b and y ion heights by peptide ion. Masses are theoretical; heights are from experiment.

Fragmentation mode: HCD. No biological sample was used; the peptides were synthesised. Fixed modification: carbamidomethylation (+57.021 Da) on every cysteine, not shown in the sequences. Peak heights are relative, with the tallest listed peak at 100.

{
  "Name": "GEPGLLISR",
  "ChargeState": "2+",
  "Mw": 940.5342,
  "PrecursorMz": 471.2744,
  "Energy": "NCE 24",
  "mz_values": [175.119, 187.071, 262.151, 284.124, 301.205, 341.146, 375.235, 378.242, 442.764, 454.230, 488.319, 567.314, 601.403, 658.425, 680.398, 755.477],
  "intensity_values": [1, 5, 1, 1, 1, 1, 3, 100, 1, 1, 5, 1, 2, 4, 1, 13],
  "label": ["y1", "b2", "y2", "b3", "y5^2", "b4", "y3", "y7^2", "y8^2", "b5", "y4", "b6", "y5", "y6", "b7", "y7"]
}

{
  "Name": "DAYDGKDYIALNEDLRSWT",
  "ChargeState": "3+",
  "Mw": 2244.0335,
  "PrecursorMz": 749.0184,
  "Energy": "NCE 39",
  "mz_values": [120.066, 187.071, 549.278, 650.278, 662.362, 765.305, 777.389, 906.432, 928.368, 1020.474, 1133.559, 1204.596],
  "intensity_values": [39, 26, 16, 18, 100, 24, 36, 32, 28, 57, 33, 26],
  "label": ["y1", "b2", "y4", "b6", "y5", "b7", "y6", "y7", "b8", "y8", "y9", "y10"]
}

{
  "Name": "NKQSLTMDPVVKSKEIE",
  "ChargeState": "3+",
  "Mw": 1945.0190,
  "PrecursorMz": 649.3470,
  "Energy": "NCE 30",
  "mz_values": [148.060, 243.145, 261.145, 371.204, 390.187, 416.742, 459.721, 508.247, 514.803, 518.282, 571.320, 572.316, 605.314, 637.837, 672.367, 688.361, 733.409, 744.903, 788.419, 803.408, 832.477, 843.448, 852.448, 918.435, 931.546, 1028.599, 1114.556, 1143.626],
  "intensity_values": [49, 23, 11, 19, 21, 8, 6, 7, 100, 7, 10, 9, 19, 5, 7, 14, 24, 6, 19, 4, 28, 16, 17, 27, 6, 24, 4, 5],
  "label": ["y1", "b2", "y2", "b3", "y3", "y7^2", "b8^2", "b9^2", "y9^2", "y4", "b5", "y10^2", "y5", "y11^2", "b6", "y12^2", "y6", "y13^2", "y14^2", "b7", "y7", "b15^2", "y15^2", "b8", "y8", "y9", "b10", "y10"]
}

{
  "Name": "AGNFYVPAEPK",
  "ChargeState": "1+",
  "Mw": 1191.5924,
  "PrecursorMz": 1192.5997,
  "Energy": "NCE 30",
  "mz_values": [147.113, 243.109, 244.166, 373.208, 390.177, 541.298, 553.241, 640.366, 652.309, 749.362, 803.430, 820.399, 949.441, 950.498, 1064.541],
  "intensity_values": [1, 6, 27, 3, 9, 100, 15, 12, 11, 1, 3, 2, 6, 1, 1],
  "label": ["y1", "b3", "y2", "y3", "b4", "y5", "b5", "y6", "b6", "b7", "y7", "b8", "b9", "y8", "y9"]
}

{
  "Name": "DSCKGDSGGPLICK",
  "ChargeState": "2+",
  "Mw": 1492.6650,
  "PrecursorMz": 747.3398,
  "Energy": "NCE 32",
  "mz_values": [147.113, 203.066, 307.143, 363.097, 420.228, 432.661, 481.188, 491.192, 533.312, 537.730, 548.213, 566.295, 594.272, 630.364, 646.310, 663.240, 687.386, 689.826, 744.407, 750.272, 807.294, 831.439, 864.315, 946.466, 961.368, 1003.488, 1074.452, 1131.583, 1187.536, 1291.613, 1347.567],
  "intensity_values": [11, 3, 100, 9, 23, 2, 9, 2, 2, 4, 8, 15, 1, 11, 15, 14, 7, 16, 10, 3, 2, 20, 16, 11, 1, 60, 18, 14, 13, 1, 2],
  "label": ["y1", "b2", "y2", "b3", "y3", "b9^2", "b10^2", "b4", "y4", "b11^2", "b5", "y11^2", "b12^2", "y5", "y12^2", "b6", "y6", "y13^2", "y7", "b7", "b8", "y8", "b9", "y9", "b10", "y10", "b11", "y11", "b12", "y12", "b13"]
}

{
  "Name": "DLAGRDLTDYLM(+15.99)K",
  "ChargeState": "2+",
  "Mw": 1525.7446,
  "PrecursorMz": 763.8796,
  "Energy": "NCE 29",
  "mz_values": [147.113, 229.118, 294.148, 300.155, 357.177, 407.232, 479.235, 513.278, 560.767, 570.296, 614.306, 617.309, 628.305, 649.824, 685.323, 690.827, 706.366, 741.389, 786.370, 842.437, 899.454, 957.464, 1014.481, 1120.527, 1227.604, 1233.611, 1298.641, 1380.646],
  "intensity_values": [37, 16, 88, 4, 1, 23, 10, 6, 23, 56, 3, 10, 11, 10, 6, 8, 54, 11, 6, 15, 5, 100, 3, 49, 1, 63, 2, 16],
  "label": ["y1", "b2", "y2", "b3", "b4", "y3", "b9^2", "b5", "b10^2", "y4", "y10^2", "b11^2", "b6", "y11^2", "y5", "b12^2", "y12^2", "b7", "y6", "b8", "y7", "b9", "y8", "b10", "y10", "b11", "y11", "b12"]
}

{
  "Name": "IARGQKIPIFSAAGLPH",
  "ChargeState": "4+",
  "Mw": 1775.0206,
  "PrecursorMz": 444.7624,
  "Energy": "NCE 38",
  "mz_values": [156.077, 185.128, 247.640, 253.130, 263.658, 288.852, 327.706, 341.230, 366.214, 384.248, 398.251, 423.235, 432.774, 489.316, 494.272, 526.310, 562.851, 565.309, 641.885, 652.341, 654.405, 767.489, 864.541],
  "intensity_values": [43, 1, 2, 100, 1, 1, 3, 3, 3, 9, 2, 17, 10, 5, 13, 6, 1, 3, 1, 2, 13, 8, 1],
  "label": ["y1", "b2", "y5^2", "y2", "b5^2", "b8^3", "b6^2", "b3", "y3", "b7^2", "b4", "y4", "b8^2", "b9^2", "y5", "b5", "b10^2", "y6", "b12^2", "y7", "b6", "b7", "b8"]
}

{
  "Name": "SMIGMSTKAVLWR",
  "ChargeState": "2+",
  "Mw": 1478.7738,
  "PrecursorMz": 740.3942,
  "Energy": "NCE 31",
  "mz_values": [175.119, 219.080, 332.164, 361.198, 389.185, 474.282, 480.785, 520.226, 546.305, 573.351, 574.816, 631.358, 644.388, 696.878, 772.483, 873.531, 907.438, 960.562, 1006.506, 1091.603, 1148.625, 1261.708],
  "intensity_values": [27, 66, 9, 16, 21, 16, 10, 3, 15, 10, 66, 88, 39, 11, 22, 30, 4, 64, 6, 21, 100, 22],
  "label": ["y1", "b2", "b3", "y2", "b4", "y3", "y8^2", "b5", "y9^2", "y4", "y10^2", "y11^2", "y5", "y12^2", "y6", "y7", "b9", "y8", "b10", "y9", "y10", "y11"]
}